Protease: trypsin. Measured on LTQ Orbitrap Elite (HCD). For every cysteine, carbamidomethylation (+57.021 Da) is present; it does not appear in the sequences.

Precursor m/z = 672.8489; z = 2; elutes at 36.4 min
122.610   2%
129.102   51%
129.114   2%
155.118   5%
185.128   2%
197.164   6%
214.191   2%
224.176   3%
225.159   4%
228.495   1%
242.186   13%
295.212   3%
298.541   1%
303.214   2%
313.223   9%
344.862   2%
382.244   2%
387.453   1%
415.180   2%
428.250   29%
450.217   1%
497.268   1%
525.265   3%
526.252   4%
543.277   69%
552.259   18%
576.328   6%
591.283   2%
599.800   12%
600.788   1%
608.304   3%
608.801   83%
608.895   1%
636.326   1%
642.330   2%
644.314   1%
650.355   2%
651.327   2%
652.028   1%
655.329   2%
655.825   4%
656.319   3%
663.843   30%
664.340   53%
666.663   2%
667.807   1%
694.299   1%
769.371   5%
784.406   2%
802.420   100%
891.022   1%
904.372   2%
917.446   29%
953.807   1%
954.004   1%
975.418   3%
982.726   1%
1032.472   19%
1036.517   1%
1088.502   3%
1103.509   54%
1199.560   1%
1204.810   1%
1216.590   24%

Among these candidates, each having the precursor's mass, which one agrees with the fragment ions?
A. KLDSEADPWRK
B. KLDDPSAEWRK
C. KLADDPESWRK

Answer: C

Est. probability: 0.99
Peak annotations:
y1-H2O	129.102
imm(R)	129.114
LA internal	185.128
a2	214.191
b2-H2O	224.176
b2-NH3	225.159
b2	242.186
b3-H2O	295.212
y2	303.214
b3	313.223
LADD internal	415.180
b4	428.250
b5-H2O	525.265
b5-NH3	526.252
b5	543.277
y9(2+)	552.259
y4	576.328
b10-NH3(2+)	591.283
b10(2+)	599.800
y10(2+)	608.801
PESWR internal	656.319
precursor-H2O(2+)	663.843
precursor-NH3(2+)	664.340
b7	769.371
y6-H2O	784.406
y6	802.420
y7	917.446
y8	1032.472
y9	1103.509
y10-NH3	1199.560
y10	1216.590